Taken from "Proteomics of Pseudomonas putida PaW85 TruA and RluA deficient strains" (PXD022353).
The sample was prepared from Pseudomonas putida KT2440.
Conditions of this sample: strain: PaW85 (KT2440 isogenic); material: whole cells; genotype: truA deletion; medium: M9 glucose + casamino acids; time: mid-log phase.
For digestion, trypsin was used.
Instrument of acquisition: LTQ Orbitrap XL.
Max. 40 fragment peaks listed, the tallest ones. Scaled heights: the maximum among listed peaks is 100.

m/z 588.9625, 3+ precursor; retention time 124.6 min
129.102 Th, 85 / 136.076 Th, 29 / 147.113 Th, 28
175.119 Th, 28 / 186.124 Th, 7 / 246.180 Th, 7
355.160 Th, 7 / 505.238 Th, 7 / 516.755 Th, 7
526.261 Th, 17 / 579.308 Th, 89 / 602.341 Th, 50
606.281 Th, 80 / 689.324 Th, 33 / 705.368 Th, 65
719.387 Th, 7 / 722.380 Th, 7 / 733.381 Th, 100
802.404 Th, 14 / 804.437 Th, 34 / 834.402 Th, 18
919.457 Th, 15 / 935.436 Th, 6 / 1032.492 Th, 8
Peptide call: QRFGLMPTEVTDNTR
Confidence: 0.99
Other possibilities: -
PTMs: none | Molecular formula: C74H121N23O25S | Mass error: +1.8 ppm | Bonds covered: 7 of 14 | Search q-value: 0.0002 | From protein: Chemotaxis protein CheW (PP_4332, Q88EX0) | Position in protein: 70-84
Peak labels:
y1: 175.12
y4: 505.24
y9 2+: 516.76
b5: 602.34
y5: 606.28
b6: 733.38
y7: 834.40
y8: 935.44
y9: 1032.49